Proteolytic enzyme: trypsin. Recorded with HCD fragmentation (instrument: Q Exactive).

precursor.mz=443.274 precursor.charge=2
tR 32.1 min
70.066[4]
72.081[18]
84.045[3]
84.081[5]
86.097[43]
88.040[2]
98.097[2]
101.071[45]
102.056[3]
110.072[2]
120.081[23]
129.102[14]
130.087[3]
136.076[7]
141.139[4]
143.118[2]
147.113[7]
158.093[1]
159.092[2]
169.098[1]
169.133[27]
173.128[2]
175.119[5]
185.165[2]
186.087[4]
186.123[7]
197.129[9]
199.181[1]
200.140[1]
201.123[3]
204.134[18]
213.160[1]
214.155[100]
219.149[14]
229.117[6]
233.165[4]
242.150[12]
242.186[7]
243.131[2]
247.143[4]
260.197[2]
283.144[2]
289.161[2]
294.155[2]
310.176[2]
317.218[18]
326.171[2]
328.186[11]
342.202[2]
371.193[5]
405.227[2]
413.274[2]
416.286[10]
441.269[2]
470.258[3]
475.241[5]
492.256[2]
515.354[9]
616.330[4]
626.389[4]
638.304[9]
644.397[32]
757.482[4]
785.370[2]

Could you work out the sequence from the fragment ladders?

For the precursor at m/z 443.274 in charge state 2+, the neutral mass is 884.533 Da.

y ions, from the C-terminus, starting at water plus a proton (19.018):
y1 147.113: +128.095 = K
y2 204.134: +57.021 = G
y3 317.218: +113.084 = L/I
y4 416.286: +99.068 = V
y5 515.354: +99.068 = V
y6 644.397: +129.043 = E
y7 757.482: +113.085 = L/I
From the last y ion to the intact peptide (MH+): 128.06 = A with the terminal +57.02

The b series goes from the N-terminus, and its starting value is a proton (1.007):
b2 242.150: +241.143 = maybe L/I + Q; order not shown
b3 371.193: +129.043 = E
b4 470.258: +99.065 = V

Matched to (+57.02)-AIEVVLGK, 884.533 Da calc. These steps cannot tell L from I.

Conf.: 90%
Fragment annotation: 214.155 -> a2 | 101.071 -> a1 | 86.097 -> imm L/I | 644.397 -> y6 | 72.081 -> imm V | 317.218 -> y3 | 204.134 -> y2 | 129.102 -> y1-H2O | 242.150 -> b2 | 328.186 -> internal-EVV | 416.286 -> y4 | 515.354 -> y5 | 186.123 -> y2-H2O | 147.113 -> y1 | 229.117 -> internal-EV | 371.193 -> b3 | 84.081 -> imm K-NH3 | 626.389 -> y6-H2O | 757.482 -> y7 | 201.123 -> internal-EV-CO | 84.045 -> imm E-H2O | 470.258 -> b4 | 130.087 -> y1-NH3 | 102.056 -> imm E | 441.269 -> internal-IEVV | 310.176 -> internal-EVV-H2O | 342.202 -> internal-IEV | 185.165 -> internal-VL-CO | 213.160 -> internal-VL